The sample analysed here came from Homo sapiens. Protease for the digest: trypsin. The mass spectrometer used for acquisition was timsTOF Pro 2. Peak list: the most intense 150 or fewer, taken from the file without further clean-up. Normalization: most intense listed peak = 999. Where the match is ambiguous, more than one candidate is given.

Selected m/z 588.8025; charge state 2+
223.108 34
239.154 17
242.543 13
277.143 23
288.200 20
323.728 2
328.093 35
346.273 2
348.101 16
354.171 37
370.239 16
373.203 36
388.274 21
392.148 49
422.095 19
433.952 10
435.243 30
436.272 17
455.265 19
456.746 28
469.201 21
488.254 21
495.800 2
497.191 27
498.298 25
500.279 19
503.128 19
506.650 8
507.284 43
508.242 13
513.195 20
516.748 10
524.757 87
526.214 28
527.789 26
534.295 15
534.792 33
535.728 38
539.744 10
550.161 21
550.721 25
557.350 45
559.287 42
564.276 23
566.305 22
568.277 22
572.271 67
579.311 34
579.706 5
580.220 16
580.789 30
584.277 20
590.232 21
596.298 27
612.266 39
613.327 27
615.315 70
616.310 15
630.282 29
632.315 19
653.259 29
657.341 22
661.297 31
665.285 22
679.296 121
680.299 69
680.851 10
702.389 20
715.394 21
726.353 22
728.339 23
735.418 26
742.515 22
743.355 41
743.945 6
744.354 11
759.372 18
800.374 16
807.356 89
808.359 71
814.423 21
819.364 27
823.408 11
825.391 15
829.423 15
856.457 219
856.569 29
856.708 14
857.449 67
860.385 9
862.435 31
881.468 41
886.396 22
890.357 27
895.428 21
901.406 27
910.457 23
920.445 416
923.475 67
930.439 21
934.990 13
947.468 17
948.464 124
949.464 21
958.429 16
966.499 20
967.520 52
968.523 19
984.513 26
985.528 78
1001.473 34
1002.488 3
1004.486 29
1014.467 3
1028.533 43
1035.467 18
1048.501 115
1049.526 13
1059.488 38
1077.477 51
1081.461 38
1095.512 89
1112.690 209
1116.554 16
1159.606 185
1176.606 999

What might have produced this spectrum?
KQLQDEM[Oxidation]LR (confident, 99%)

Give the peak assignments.
239.154 -> b2-H2O, 288.200 -> y2, 370.239 -> b3, 435.243 -> y3, 498.298 -> b4, 500.279 -> y4-CH4SO, 524.757 -> y8^2+, 564.276 -> y4, 596.298 -> b5-NH3, 613.327 -> b5, 661.297 -> y5-H2O, 679.296 -> y5, 680.299 -> y5 iso1, 807.356 -> y6, 808.359 -> y6 iso1, 920.445 -> y7, 1048.501 -> y8

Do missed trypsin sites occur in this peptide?
The sequence shows 1: after K1.

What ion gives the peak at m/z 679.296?
Peak at m/z 679.296, assigned y5: the last 5 residues (DEMLR), charge 1+.